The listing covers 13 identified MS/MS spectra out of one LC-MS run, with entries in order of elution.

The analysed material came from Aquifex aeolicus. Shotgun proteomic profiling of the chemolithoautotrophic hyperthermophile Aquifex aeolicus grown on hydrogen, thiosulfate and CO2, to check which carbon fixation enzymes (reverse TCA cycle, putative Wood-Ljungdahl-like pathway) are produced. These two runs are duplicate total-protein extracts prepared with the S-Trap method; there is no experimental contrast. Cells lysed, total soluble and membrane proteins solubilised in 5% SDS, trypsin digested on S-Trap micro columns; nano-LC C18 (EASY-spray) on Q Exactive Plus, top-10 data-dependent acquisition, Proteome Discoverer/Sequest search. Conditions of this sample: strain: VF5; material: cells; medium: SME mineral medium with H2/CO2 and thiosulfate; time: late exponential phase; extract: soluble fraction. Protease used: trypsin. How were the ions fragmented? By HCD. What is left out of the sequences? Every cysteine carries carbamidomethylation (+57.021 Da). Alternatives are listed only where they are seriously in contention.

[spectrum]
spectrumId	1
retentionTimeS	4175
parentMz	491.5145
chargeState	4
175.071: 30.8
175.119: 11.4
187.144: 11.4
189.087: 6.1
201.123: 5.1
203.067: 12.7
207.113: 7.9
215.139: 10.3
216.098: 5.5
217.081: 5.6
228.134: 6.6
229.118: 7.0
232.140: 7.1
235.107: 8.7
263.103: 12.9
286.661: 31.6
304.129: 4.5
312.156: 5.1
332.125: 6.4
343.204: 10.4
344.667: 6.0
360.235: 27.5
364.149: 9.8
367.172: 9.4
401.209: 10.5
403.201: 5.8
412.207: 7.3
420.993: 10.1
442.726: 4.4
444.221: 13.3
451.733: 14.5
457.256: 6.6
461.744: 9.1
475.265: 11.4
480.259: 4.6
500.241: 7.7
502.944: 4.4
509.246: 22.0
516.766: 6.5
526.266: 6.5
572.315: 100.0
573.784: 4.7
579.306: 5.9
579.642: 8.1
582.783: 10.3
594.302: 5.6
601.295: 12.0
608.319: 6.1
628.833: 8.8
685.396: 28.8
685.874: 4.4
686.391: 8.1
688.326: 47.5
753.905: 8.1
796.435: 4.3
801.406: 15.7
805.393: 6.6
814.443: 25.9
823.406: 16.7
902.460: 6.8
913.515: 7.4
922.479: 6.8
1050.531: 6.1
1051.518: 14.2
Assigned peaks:
m/z 360.235: y3 +GRK
m/z 475.265: y4 +D
m/z 572.315: y5 +P
m/z 286.661: y5++
m/z 685.396: y6 +L
m/z 343.204: y6++
m/z 814.443: y7 +E
m/z 913.515: y8 +V
m/z 457.256: y8++
m/z 628.833: y12++
m/z 753.905: y14++ +HI
m/z 502.944: y14+++
m/z 579.306: y16+++ +TQ
m/z 228.134: b3 +GGI
m/z 594.302: b6 +TQH
m/z 922.479: b10
m/z 461.744: b10++
m/z 1050.531: b11 +Q
m/z 796.435: y7-H2O
m/z 516.766: b11-H2O++
m/z 187.144: internal IT-CO
m/z 201.123: internal VE-CO
m/z 215.139: internal IT
m/z 216.098: internal SQ
m/z 229.118: internal VE
m/z 367.172: internal TQH
m/z 480.259: internal ITQH
m/z 579.642: y16+++ isotope
ID: GGITQHIGASQVELPDGRK (0.99)

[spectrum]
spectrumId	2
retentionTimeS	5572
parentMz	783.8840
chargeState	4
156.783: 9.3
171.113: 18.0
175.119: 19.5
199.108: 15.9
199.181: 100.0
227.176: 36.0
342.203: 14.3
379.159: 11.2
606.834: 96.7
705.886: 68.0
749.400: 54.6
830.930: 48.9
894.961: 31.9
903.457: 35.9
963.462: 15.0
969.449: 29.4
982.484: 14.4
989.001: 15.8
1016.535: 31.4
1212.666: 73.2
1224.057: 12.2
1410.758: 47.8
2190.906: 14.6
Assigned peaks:
m/z 175.119: y1 +R
m/z 903.457: y7
m/z 1016.535: y8 +I
m/z 1212.666: y10 +PV
m/z 606.834: y10++
m/z 1410.758: y12 +PT
m/z 705.886: y12++
m/z 749.400: y13++ +S
m/z 830.930: y14++ +Y
m/z 894.961: y16++ +GA
m/z 969.449: y27+++
m/z 227.176: b2 +LL
m/z 342.203: b3 +D
m/z 982.484: b9
m/z 199.181: a2
m/z 171.113: internal PT-CO
m/z 199.108: internal PT
m/z 379.159: internal GAYS
ID: LLDEDKGPNTGGM[+15.9949]GAYSPTPVINEEVEKR (0.90)

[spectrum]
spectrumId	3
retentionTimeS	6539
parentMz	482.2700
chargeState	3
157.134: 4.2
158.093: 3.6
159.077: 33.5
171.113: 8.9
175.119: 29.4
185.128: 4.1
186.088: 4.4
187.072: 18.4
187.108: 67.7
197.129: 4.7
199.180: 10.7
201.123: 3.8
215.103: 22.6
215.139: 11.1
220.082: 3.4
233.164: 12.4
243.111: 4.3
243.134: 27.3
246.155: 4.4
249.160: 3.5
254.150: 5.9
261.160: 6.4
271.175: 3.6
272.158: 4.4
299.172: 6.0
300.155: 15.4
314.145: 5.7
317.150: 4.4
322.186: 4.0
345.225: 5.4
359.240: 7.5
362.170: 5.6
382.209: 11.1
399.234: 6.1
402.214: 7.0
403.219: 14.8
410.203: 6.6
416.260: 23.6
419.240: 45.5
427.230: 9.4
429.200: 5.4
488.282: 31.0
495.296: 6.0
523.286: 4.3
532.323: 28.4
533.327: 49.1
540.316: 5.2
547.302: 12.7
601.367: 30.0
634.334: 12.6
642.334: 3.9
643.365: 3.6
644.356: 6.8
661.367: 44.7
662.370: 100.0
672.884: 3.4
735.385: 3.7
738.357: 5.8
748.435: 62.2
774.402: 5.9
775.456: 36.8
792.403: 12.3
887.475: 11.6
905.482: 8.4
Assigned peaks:
m/z 175.119: y1 +R
m/z 246.155: y2 +A
m/z 345.225: y3 +V
m/z 416.260: y4 +A
m/z 547.302: y5 +M
m/z 634.334: y6 +S
m/z 735.385: y7 +T
m/z 792.403: y8 +G
m/z 905.482: y9 +L
m/z 171.113: b2 +LG
m/z 427.230: b5 +ANA
m/z 540.316: b6 +I
m/z 158.093: y1-NH3
m/z 399.234: y4-NH3
m/z 774.402: y8-H2O
m/z 887.475: y9-H2O
m/z 410.203: b5-NH3
m/z 523.286: b6-NH3
ID: LGANAILGTSMAVAR (0.99)
Further peaks fit a co-eluting peptide: DAIEIPFR (2+), giving b2 187.072, b3 300.155, y2 322.186, y3 419.240, b4 429.200, y4 532.323, y5 661.367

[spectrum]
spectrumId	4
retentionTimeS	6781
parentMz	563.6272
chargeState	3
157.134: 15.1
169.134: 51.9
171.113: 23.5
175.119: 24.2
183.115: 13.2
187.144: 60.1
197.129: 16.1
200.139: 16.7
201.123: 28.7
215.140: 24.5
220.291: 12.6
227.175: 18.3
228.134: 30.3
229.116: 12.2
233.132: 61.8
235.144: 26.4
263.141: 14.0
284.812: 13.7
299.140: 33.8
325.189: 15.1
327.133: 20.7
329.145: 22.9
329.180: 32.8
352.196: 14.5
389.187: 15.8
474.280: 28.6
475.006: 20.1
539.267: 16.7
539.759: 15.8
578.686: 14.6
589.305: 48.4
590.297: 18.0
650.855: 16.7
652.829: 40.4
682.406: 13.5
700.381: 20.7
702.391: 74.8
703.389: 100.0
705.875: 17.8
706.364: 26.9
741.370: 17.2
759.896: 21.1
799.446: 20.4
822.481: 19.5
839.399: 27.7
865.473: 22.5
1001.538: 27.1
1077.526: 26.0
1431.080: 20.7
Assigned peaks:
m/z 175.119: y1 +R
m/z 474.280: y4 +NGK
m/z 589.305: y5 +D
m/z 702.391: y6 +I
m/z 1001.538: y9 +DAL
m/z 650.855: y12++ +EAV
m/z 389.187: b3 +M[+15.9949]LQ
m/z 705.875: y13-H2O++
m/z 706.364: y13-NH3++
m/z 197.129: b2-CH4SO
m/z 325.189: b3-CH4SO
m/z 233.132: a2
m/z 329.145: internal QEA
ID: M[+15.9949]LQEAVDALIDNGKR (0.90)

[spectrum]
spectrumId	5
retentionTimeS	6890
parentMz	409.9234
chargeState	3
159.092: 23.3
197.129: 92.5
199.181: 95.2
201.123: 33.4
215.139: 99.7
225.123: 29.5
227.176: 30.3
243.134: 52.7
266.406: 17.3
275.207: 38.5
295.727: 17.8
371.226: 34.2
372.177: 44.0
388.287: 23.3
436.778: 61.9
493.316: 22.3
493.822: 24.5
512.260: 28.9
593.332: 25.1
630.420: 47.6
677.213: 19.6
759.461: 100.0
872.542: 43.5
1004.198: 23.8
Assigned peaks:
m/z 275.207: y2 +KK
m/z 388.287: y3 +I
m/z 630.420: y5 +EI
m/z 759.461: y6 +E
m/z 872.542: y7 +I
m/z 436.778: y7++
m/z 493.316: y8++ +I
m/z 243.134: b2 +EL
m/z 371.226: y6-H2O++
m/z 225.123: b2-H2O
m/z 215.139: a2
m/z 199.181: internal LI-CO
m/z 227.176: internal LI
m/z 372.177: internal IEE
m/z 493.822: y8++ isotope
ID: ELIIEEIIKK (0.99)

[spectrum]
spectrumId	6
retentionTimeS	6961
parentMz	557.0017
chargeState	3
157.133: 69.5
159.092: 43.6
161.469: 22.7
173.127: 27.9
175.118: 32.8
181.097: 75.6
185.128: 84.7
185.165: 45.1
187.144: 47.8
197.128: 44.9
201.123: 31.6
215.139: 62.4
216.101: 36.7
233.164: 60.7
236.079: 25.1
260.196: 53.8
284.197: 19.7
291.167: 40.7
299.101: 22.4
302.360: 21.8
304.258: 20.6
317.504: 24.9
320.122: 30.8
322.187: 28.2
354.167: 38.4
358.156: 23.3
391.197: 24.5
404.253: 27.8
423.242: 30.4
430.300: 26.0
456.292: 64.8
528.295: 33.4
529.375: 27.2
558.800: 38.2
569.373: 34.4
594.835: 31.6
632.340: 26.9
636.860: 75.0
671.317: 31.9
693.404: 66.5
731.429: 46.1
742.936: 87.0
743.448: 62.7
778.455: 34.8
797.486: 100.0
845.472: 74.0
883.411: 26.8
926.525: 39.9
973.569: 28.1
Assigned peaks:
m/z 291.167: y3 +SGK
m/z 404.253: y4 +I
m/z 731.429: y7 +DIV
m/z 973.569: y9 +NK
m/z 636.860: y12++ +GEI
m/z 693.404: y13++ +L
m/z 742.936: y14++ +V
m/z 778.455: y15++ +A
m/z 185.128: b2 +LA
m/z 284.197: b3 +V
m/z 157.133: a2
ID: LAVLGEINKDIVISGK (0.99)

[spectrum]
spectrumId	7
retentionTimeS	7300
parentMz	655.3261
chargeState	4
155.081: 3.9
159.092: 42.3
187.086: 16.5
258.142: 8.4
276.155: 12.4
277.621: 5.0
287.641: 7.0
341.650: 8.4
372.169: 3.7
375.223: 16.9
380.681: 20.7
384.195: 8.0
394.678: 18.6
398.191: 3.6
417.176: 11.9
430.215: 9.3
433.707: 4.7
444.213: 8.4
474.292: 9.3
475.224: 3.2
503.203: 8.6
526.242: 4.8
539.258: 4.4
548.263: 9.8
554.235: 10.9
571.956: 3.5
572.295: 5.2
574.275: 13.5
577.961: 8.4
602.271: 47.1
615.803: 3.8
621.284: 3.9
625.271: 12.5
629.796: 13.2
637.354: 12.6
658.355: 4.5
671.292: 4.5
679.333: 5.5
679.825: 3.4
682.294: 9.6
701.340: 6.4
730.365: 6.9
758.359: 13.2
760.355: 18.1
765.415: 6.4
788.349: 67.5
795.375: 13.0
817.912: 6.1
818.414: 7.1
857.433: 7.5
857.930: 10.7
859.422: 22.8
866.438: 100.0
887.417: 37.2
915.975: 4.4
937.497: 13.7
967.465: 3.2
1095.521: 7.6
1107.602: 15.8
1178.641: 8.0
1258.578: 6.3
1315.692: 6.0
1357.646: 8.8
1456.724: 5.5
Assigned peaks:
m/z 276.155: y2 +EK
m/z 375.223: y3 +V
m/z 474.292: y4 +V
m/z 637.354: y5 +Y
m/z 765.415: y6 +Q
m/z 937.497: y8 +AT
m/z 1107.602: y10 +GI
m/z 1178.641: y11 +A
m/z 1315.692: y12 +H
m/z 658.355: y12++
m/z 817.912: y15++ +GFD
m/z 866.438: y16++ +P
m/z 577.961: y16+++
m/z 915.975: y17++ +V
m/z 503.203: b4
m/z 602.271: b5 +V
m/z 788.349: b6 +W
m/z 394.678: b6++
m/z 887.417: b7 +V
m/z 444.213: b7++
m/z 258.142: y2-H2O
m/z 857.433: y16-H2O++
m/z 857.930: y16-NH3++
m/z 574.275: a5
m/z 760.355: a6
m/z 859.422: a7
m/z 155.081: internal PG
m/z 417.176: internal PGFD
m/z 554.235: internal PGFDH
m/z 625.271: internal PGFDHA
m/z 159.092: imm. W
m/z 818.414: y15++ isotope
ID: GRECVWVPGFDHAGIATQYVVEK (0.99)

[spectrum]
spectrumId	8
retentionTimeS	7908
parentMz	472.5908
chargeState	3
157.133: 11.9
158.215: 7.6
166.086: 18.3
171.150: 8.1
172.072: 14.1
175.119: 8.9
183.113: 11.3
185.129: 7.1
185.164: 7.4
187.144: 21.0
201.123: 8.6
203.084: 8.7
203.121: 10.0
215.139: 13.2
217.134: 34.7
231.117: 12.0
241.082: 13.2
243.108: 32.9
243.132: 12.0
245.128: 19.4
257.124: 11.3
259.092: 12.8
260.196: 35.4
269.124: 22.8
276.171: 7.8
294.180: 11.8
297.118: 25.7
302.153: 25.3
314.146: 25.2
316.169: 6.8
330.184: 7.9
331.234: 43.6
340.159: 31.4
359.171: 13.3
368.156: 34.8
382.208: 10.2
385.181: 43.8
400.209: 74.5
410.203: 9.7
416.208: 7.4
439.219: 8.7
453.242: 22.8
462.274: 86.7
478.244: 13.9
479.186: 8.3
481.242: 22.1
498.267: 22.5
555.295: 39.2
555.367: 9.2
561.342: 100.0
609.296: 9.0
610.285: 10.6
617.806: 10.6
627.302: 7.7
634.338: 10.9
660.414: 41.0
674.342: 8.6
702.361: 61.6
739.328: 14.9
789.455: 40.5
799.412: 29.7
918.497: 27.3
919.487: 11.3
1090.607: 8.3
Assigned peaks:
m/z 260.196: y2 +LK
m/z 331.234: y3 +A
m/z 462.274: y4 +M
m/z 561.342: y5 +V
m/z 660.414: y6 +V
m/z 789.455: y7 +E
m/z 918.497: y8 +E
m/z 243.108: b3 +AGN
m/z 314.146: b4 +A
m/z 385.181: b5 +A
m/z 498.267: b6 +L
m/z 297.118: b4-NH3
m/z 368.156: b5-NH3
m/z 481.242: b6-NH3
m/z 609.296: b7-H2O
m/z 610.285: b7-NH3
m/z 739.328: b8-NH3
m/z 157.133: internal AL-CO
m/z 172.072: internal GN
m/z 185.129: internal AL
m/z 203.084: internal MA
m/z 203.121: internal VM-CO
m/z 215.139: internal LE-CO
m/z 231.117: internal VM
m/z 241.082: internal EE-H2O
m/z 243.132: internal LE
m/z 257.124: internal NAA
m/z 259.092: internal EE
m/z 302.153: internal VMA
m/z 316.169: internal MAL
m/z 330.184: internal VVM
ID: AGNAALEEVVMALK (0.99)

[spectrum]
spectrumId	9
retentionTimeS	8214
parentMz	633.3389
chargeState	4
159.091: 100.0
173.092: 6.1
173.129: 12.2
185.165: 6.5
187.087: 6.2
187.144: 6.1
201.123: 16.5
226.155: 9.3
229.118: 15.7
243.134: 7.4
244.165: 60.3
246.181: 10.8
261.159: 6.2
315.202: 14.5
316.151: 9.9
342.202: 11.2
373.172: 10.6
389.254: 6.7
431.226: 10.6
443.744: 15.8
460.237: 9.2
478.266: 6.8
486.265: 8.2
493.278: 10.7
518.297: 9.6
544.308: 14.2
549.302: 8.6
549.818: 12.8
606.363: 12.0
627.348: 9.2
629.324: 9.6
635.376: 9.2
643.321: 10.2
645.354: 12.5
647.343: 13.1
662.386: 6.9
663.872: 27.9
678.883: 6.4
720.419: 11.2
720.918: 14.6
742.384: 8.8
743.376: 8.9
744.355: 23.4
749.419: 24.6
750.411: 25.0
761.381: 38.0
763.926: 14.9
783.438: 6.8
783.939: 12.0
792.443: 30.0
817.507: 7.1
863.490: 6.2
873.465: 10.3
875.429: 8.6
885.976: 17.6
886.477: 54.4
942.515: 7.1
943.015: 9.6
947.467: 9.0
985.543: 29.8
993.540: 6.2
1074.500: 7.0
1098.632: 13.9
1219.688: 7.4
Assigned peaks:
m/z 244.165: y2 +PK
m/z 315.202: y3 +A
m/z 478.266: y4 +Y
m/z 549.302: y5 +A
m/z 662.386: y6 +I
m/z 749.419: y7 +S
m/z 886.477: y8 +H
m/z 443.744: y8++
m/z 985.543: y9 +V
m/z 493.278: y9++
m/z 1098.632: y10 +I
m/z 549.818: y10++
m/z 606.363: y11++ +I
m/z 663.872: y12++ +D
m/z 720.419: y13++ +L
m/z 763.926: y14++ +S
m/z 792.443: y15++ +G
m/z 942.515: y17++ +NW
m/z 389.254: b3 +KFL
m/z 518.297: b4 +E
m/z 647.343: b5 +E
m/z 761.381: b6 +N
m/z 947.467: b7 +W
m/z 226.155: y2-H2O
m/z 645.354: y6-NH3
m/z 783.438: y15-H2O++
m/z 783.939: y15-NH3++
m/z 629.324: b5-H2O
m/z 743.376: b6-H2O
m/z 744.355: b6-NH3
m/z 1074.500: b9-NH3
m/z 173.129: internal SL-CO
m/z 201.123: internal SL
m/z 229.118: internal LD
m/z 243.134: internal LE
m/z 261.159: internal FL
m/z 316.151: internal SLD
m/z 342.202: internal LDI
m/z 373.172: internal GSLD
m/z 159.091: imm. W
m/z 720.918: y13++ isotope
m/z 943.015: y17++ isotope
ID: KFLEENWGSLDIIVHSIAYAPK (0.99)

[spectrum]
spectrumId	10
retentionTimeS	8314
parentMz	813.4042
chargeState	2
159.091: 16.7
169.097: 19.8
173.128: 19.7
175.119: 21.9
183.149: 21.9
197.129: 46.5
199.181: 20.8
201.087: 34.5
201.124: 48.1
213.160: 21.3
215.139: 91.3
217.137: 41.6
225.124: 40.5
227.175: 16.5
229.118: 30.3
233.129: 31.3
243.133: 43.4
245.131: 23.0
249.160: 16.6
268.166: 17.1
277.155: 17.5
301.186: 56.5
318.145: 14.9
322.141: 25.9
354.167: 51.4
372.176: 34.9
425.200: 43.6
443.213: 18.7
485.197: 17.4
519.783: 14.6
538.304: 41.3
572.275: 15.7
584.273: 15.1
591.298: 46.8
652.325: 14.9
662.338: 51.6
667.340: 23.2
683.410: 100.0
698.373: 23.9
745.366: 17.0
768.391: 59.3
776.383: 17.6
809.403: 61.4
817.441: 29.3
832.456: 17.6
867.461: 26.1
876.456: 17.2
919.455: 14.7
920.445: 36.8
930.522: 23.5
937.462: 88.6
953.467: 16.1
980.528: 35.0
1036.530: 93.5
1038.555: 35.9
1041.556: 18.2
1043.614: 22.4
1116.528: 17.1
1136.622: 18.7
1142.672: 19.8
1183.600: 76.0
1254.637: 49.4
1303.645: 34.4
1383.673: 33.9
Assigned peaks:
m/z 591.298: y5
m/z 662.338: y6 +A
m/z 809.403: y7 +F
m/z 937.462: y8 +Q
m/z 1036.530: y9 +V
m/z 1183.600: y10 +F
m/z 1254.637: y11 +A
m/z 1383.673: y12 +E
m/z 243.133: b2 +EL
m/z 372.176: b3 +E
m/z 443.213: b4 +A
m/z 919.455: y8-H2O
m/z 225.124: b2-H2O
m/z 354.167: b3-H2O
m/z 425.200: b4-H2O
m/z 572.275: b5-H2O
m/z 215.139: a2
m/z 201.087: internal EA
m/z 201.124: internal LD-CO
m/z 229.118: internal LD
ID: ELEAFVQFASELDK (0.99)

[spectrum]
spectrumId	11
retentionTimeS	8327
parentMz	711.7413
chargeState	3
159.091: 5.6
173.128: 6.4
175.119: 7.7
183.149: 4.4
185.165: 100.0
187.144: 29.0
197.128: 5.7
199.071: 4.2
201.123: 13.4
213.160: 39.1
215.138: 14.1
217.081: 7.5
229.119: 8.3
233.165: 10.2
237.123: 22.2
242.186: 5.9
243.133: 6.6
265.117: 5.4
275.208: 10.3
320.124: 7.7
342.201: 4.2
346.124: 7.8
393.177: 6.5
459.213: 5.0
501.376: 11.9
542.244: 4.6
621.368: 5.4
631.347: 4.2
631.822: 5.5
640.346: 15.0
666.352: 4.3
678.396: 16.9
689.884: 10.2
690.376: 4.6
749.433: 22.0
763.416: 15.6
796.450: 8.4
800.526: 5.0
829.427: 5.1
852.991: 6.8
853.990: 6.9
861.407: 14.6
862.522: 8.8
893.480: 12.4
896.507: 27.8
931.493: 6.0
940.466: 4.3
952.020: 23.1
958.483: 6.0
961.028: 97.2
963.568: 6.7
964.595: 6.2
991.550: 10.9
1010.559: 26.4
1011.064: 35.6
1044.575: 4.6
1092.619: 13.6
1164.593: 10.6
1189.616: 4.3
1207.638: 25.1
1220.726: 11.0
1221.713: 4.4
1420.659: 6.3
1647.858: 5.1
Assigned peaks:
m/z 275.208: y2 +KK
m/z 501.376: y4 +LL
m/z 800.526: y7 +ALD
m/z 1092.619: y9 +EY
m/z 1220.726: y10 +K
m/z 796.450: y13++ +EEL
m/z 852.991: y14++ +L
m/z 896.507: y15++ +S
m/z 961.028: y16++ +E
m/z 1010.559: y17++ +V
m/z 213.160: b2 +IV
m/z 342.201: b3 +E
m/z 952.020: y16-H2O++
m/z 185.165: a2
m/z 173.128: internal SL-CO
m/z 199.071: internal ES-H2O
m/z 201.123: internal SL
m/z 217.081: internal ES
m/z 229.119: internal VE
m/z 242.186: internal LK
m/z 243.133: internal LE
m/z 1011.064: y17++ isotope
ID: IVESLEELKEYALDLLKK (0.99)
Further peaks fit a co-eluting peptide: TLSEEIAGYLGLR (2+), giving y1 175.119, b2 215.138, y5 621.368, y6 678.396, y7 749.433, y9 991.550, y11 1207.638

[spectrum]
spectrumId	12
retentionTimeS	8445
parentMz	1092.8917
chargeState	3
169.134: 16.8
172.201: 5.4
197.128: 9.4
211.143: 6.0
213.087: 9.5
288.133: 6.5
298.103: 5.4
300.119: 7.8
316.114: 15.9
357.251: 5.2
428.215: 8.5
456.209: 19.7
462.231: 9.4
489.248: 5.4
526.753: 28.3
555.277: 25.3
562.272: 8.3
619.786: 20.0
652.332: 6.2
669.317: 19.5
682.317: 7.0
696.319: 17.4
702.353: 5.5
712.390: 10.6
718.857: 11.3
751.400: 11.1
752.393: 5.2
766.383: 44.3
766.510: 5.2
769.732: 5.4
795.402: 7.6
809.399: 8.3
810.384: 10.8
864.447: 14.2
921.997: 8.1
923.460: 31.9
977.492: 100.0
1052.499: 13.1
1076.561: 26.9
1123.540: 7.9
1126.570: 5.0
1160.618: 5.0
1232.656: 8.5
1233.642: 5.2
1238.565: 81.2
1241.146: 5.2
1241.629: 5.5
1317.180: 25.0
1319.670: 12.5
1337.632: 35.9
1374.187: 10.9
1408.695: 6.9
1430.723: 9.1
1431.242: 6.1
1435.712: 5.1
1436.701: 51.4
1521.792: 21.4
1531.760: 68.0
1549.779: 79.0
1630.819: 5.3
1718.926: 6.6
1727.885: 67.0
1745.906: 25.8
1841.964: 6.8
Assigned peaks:
m/z 809.399: y7
m/z 977.492: y9 +PA
m/z 489.248: y9++
m/z 1076.561: y10 +V
m/z 1232.656: y12 +GV
m/z 1319.670: y13 +S
m/z 1531.760: y15 +PD
m/z 766.383: y15++
m/z 1630.819: y16 +V
m/z 1727.885: y17 +P
m/z 864.447: y17++
m/z 696.319: b6
m/z 810.384: b7 +N
m/z 923.460: b8 +I
m/z 462.231: b8++
m/z 1052.499: b9 +E
m/z 526.753: b9++
m/z 1123.540: b10 +A
m/z 562.272: b10++
m/z 1238.565: b11 +D
m/z 619.786: b11++
m/z 1337.632: b12 +V
m/z 669.317: b12++
m/z 1436.701: b13 +V
m/z 718.857: b13++
m/z 1549.779: b14 +I
m/z 1745.906: b16 +PV
m/z 921.997: b17++ +P
m/z 197.128: a2
m/z 1521.792: a14
m/z 211.143: internal IP
m/z 213.087: internal PD
m/z 298.103: internal EAD-H2O
m/z 300.119: internal PDS
m/z 316.114: internal EAD
m/z 428.215: internal NIEA
m/z 456.209: internal PDSGV
m/z 555.277: internal PDSGVV
ID: [-17.0265]-QLAREDNIEADVVIPVPDSGVVPALGYAEEK (0.99)

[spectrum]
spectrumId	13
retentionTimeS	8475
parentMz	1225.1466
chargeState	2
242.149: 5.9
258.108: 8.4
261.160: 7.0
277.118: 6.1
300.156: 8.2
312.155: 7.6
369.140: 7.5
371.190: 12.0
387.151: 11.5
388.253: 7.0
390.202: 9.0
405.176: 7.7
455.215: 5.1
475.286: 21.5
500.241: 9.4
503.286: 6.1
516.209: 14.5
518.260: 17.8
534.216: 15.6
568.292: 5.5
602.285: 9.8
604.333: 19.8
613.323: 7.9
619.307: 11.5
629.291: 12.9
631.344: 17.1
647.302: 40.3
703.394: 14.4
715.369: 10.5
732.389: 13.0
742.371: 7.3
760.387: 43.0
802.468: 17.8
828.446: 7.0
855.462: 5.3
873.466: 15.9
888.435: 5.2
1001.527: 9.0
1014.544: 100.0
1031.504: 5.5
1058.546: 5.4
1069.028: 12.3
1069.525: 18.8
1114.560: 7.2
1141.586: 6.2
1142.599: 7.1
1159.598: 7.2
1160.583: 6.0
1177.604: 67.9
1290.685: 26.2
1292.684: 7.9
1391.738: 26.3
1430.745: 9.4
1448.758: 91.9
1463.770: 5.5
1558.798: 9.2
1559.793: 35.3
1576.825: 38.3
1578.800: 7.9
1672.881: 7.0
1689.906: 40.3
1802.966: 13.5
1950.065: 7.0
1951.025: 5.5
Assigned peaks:
m/z 388.253: y4
m/z 475.286: y5 +S
m/z 604.333: y6 +E
m/z 703.394: y7 +V
m/z 802.468: y8 +V
m/z 1014.544: y10 +PD
m/z 1177.604: y11 +Y
m/z 1290.685: y12 +L
m/z 1391.738: y13 +T
m/z 1448.758: y14 +G
m/z 1576.825: y15 +Q
m/z 1689.906: y16 +L
m/z 1802.966: y17 +L
m/z 1950.065: y18 +F
m/z 300.156: b3 +IEG
m/z 371.190: b4 +A
m/z 500.241: b5 +E
m/z 647.302: b6 +F
m/z 760.387: b7 +L
m/z 873.466: b8 +L
m/z 1001.527: b9 +Q
m/z 1058.546: b10 +G
m/z 1159.598: b11 +T
m/z 1160.583: y11-NH3
m/z 1430.745: y14-H2O
m/z 1558.798: y15-H2O
m/z 1559.793: y15-NH3
m/z 1672.881: y16-NH3
m/z 629.291: b6-H2O
m/z 742.371: b7-H2O
m/z 855.462: b8-H2O
m/z 1141.586: b11-H2O
m/z 619.307: a6
m/z 732.389: a7
m/z 242.149: internal LQ
m/z 258.108: internal EGA
m/z 261.160: internal FL
m/z 277.118: internal EF
m/z 312.155: internal PDV
m/z 387.151: internal EGAE
m/z 390.202: internal EFL
m/z 405.176: internal GAEF
m/z 503.286: internal EFLL
m/z 1142.599: b11-H2O isotope
ID: IEGAEFLLQGTLYPDVVESAGIK (0.99)